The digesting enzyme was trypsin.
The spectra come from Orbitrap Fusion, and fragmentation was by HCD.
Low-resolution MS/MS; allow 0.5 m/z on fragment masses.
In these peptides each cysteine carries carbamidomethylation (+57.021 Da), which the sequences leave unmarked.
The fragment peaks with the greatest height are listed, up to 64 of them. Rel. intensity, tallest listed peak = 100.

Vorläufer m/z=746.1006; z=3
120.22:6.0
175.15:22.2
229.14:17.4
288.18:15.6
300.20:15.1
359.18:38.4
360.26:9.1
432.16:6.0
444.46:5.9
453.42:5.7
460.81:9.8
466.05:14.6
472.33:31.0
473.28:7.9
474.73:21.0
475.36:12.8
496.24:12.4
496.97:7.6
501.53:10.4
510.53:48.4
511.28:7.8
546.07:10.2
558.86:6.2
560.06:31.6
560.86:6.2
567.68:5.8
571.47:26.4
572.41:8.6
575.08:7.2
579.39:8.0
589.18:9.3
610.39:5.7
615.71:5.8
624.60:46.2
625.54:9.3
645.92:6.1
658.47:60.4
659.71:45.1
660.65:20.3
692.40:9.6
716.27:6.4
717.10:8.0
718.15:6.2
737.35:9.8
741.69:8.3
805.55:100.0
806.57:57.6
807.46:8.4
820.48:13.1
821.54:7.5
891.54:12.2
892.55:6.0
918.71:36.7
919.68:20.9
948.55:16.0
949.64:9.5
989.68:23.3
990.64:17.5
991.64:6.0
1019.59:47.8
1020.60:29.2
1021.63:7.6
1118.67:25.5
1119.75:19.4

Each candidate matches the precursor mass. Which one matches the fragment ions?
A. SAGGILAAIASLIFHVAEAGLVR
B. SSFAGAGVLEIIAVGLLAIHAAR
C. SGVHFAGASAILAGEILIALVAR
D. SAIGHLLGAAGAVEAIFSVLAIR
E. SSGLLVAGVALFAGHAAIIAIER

D, i.e. SAIGHLLGAAGAVEAIFSVLAIR. Compare the matched b and y ions: 3 for A, 8 for B, 3 for C, 23 for D and 3 for E.

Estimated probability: 0.99
Fragment assignments:
mz,ion
120.22,imm(F)
175.15,y1
288.18,y2
359.18,y3
360.26,y3 iso1
472.33,y4
473.28,y4 iso1
474.73,b11++
501.53,b12-H2O++
510.53,b12++
560.06,b13++
571.47,y5
572.41,y5 iso1
579.39,b6
624.60,b14++
658.47,y6
692.40,b7
805.55,y7
806.57,y7 iso1
820.48,b9
821.54,b9 iso1
891.54,b10
892.55,b10 iso1
918.71,y8
919.68,y8 iso1
948.55,b11
949.64,b11 iso1
989.68,y9
990.64,y9 iso1
1019.59,b12
1020.60,b12 iso1
1118.67,y10 or b13